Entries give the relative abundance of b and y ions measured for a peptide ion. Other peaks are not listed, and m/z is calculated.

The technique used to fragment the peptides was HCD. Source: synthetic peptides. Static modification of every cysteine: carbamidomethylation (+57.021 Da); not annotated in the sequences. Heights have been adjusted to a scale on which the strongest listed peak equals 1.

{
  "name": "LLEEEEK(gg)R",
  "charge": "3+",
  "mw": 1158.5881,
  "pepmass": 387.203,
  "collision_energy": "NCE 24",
  "ions": [[175.119,0.41,"y1"],[209.132,0.02,"y2++"],[227.175,0.85,"b2"],[273.653,0.02,"y3++"],[338.175,0.09,"y4++"],[356.218,0.09,"b3"],[402.696,0.16,"y5++"],[417.257,0.57,"y2"],[467.217,0.45,"y6++"],[485.261,0.07,"b4"],[523.759,0.97,"y7++"],[546.299,0.58,"y3"],[614.303,0.04,"b5"],[675.342,0.84,"y4"],[804.385,1.00,"y5"],[933.427,0.27,"y6"]]
}

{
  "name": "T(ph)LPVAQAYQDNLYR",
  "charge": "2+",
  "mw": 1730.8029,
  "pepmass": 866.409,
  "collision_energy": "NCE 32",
  "ions": [[175.119,0.10,"y1"],[338.182,0.10,"y2"],[451.266,0.05,"y3"],[565.309,0.26,"y4"],[585.781,0.02,"y9++"],[621.299,0.04,"y10++"],[670.833,0.02,"y11++"],[680.336,0.15,"y5"],[719.360,0.85,"y12++"],[775.902,0.09,"y13++"],[808.395,0.31,"y6"],[971.458,0.71,"y7"],[1042.495,0.81,"y8"],[1170.554,0.53,"y9"],[1241.591,1.00,"y10"],[1340.659,0.66,"y11"],[1437.712,0.43,"y12"],[1550.796,0.03,"y13"]]
}

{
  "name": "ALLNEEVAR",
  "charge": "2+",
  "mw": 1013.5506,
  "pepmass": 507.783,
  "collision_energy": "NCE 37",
  "ions": [[175.119,0.31,"y1"],[185.128,0.56,"b2"],[246.156,0.11,"y2"],[345.224,0.22,"y3"],[474.267,0.32,"y4"],[603.310,0.39,"y5"],[717.353,1.00,"y6"],[830.437,0.83,"y7"]]
}

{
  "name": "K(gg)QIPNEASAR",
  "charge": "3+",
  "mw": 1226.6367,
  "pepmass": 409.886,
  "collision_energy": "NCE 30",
  "ions": [[175.119,0.28,"y1"],[246.156,0.12,"y2"],[333.188,1.00,"y3"],[371.204,0.41,"b2"],[372.685,0.14,"y7++"],[404.225,0.73,"y4"],[484.288,0.93,"b3"],[533.268,0.37,"y5"],[647.311,0.31,"y6"],[695.383,0.18,"b5"],[744.363,0.34,"y7"],[824.426,0.11,"b6"]]
}

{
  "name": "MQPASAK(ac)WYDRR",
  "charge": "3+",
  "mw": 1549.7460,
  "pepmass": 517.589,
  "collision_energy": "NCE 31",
  "ions": [[166.114,0.01,"y2++"],[175.119,0.03,"y1"],[260.106,0.08,"b2"],[331.220,0.07,"y2"],[518.770,0.01,"y7++"],[562.286,0.06,"y8++"],[597.804,0.08,"y9++"],[646.331,1.00,"y10++"],[710.360,0.02,"y11++"]]
}